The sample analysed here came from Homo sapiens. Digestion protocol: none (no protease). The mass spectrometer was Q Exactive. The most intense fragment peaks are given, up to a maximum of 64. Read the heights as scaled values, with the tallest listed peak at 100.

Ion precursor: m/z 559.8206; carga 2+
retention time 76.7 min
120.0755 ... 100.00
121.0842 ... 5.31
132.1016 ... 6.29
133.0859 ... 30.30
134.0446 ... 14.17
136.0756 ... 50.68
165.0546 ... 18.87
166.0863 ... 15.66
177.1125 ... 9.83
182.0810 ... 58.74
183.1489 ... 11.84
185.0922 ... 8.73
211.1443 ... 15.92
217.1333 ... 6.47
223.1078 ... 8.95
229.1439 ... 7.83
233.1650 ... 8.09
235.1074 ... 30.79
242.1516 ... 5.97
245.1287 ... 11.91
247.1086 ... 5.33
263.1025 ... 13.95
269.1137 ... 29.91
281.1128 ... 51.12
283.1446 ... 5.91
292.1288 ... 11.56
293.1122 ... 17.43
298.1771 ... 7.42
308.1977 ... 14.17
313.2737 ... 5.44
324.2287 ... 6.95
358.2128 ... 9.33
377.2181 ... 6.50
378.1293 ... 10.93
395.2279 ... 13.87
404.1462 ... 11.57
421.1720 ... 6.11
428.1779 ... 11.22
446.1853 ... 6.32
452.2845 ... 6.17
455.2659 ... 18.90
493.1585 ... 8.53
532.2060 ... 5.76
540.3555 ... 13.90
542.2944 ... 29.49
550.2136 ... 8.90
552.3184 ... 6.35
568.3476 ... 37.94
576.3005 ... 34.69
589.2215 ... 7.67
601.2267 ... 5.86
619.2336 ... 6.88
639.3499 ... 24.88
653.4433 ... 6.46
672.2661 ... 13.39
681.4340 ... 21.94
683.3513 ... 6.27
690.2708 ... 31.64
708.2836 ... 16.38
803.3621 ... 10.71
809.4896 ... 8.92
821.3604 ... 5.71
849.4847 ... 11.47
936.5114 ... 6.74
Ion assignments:
  182.08 y1 +Y
  211.14 b2 +LP
  358.21 b3 +F
  455.27 b4 +P
  568.35 b5 +I
  681.43 b6 +I
  809.49 b7 +Q
  292.13 y2-H2O
  293.11 y2-NH3
  421.17 y3-NH3
  183.15 a2
  540.36 a5
  653.44 a6
  324.23 int(PII)
  452.28 int(PIIQ)
  136.08 imm. Y
Candidate peptides:
1. LPFPIIQQY	very strong, 99%
PTMs: none
Mass error: +8.5 ppm
Matched intensity: 29%
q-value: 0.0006
From protein: Nucleoporin NDC1 (NDC1, Q9BTX1)
Protein's organism: Homo sapiens
Residues the ladder does not order: L1-P2